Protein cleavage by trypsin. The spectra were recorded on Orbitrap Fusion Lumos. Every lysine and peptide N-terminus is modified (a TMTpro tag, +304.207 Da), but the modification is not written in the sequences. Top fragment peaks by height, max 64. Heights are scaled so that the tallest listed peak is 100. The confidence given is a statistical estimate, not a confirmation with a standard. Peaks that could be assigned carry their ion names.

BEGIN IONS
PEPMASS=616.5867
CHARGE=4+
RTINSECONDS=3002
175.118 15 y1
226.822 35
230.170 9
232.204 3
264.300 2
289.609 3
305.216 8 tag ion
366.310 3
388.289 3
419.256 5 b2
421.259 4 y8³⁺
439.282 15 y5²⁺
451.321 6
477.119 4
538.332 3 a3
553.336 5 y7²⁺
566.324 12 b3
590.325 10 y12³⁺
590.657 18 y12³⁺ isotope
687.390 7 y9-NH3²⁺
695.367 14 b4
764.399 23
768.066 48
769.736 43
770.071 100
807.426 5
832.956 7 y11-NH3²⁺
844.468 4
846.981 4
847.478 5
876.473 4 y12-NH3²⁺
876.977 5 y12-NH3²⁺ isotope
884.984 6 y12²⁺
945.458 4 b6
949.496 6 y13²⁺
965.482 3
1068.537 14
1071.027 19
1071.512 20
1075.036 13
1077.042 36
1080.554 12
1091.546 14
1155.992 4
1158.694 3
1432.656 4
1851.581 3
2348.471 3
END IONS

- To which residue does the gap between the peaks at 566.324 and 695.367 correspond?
  Spacing 129.043 -> glutamate (E), residue mass 129.043.

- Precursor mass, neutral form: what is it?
  The neutral mass is 2462.318 Da, from (m/z − 1.00728) × 4.

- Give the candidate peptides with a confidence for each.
  GGFESYQERVEGNKVR - near certain

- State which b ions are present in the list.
  b2, b3, b4 and b6.